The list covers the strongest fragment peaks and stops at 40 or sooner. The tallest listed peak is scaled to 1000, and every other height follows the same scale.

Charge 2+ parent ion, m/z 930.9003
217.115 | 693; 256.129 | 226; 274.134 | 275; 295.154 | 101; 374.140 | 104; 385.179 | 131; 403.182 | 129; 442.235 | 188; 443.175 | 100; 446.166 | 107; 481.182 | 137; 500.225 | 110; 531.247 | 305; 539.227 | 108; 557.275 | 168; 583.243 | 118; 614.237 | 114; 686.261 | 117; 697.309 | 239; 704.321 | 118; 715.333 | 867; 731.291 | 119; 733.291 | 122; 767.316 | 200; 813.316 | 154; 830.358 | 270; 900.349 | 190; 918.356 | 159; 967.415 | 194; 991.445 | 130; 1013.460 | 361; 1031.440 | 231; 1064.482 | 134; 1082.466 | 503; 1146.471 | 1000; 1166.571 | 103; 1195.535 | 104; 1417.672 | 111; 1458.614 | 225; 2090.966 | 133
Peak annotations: {"217.12": "y2", "403.18": "y4", "531.25": "y5", "715.33": "y7", "830.36": "y8", "374.14": "b3", "918.36": "b9", "1031.44": "b10", "1146.47": "b11", "1458.61": "b14", "256.13": "y3-H2O", "385.18": "y4-H2O", "697.31": "y7-H2O", "583.24": "b6-CH4SO", "767.32": "b8-CH4SO", "813.32": "b8-H2O", "900.35": "b9-H2O", "1082.47": "b11-CH4SO", "443.18": "internal PESE"}
Possible sequences:
1. M[Oxidation]PESEGPSSLDPSQEGPT (0.85)
Precursor error: +7.0 ppm
Share of listed intensity explained: 66%
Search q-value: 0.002
Protein: Sequestosome-1 (SQSTM1, Q13501)
Protein positions: 358-375
Organism: Homo sapiens

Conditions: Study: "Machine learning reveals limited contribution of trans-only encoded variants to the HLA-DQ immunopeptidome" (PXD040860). The sample originates from Homo sapiens. Recorded for this sample: run type: fraction series; strain: IHW09093; material: HLA-homozygous B lymphoblastoid cells; medium: RPMI with 15% fetal bovine serum and sodium pyruvate; extract: HLA-DQ-bound peptides (SPVL3 antibody affinity eluate); fraction: RP-HPLC fraction 18. There was no protease digestion in this experiment. Acquisition instrument: TripleTOF 5600.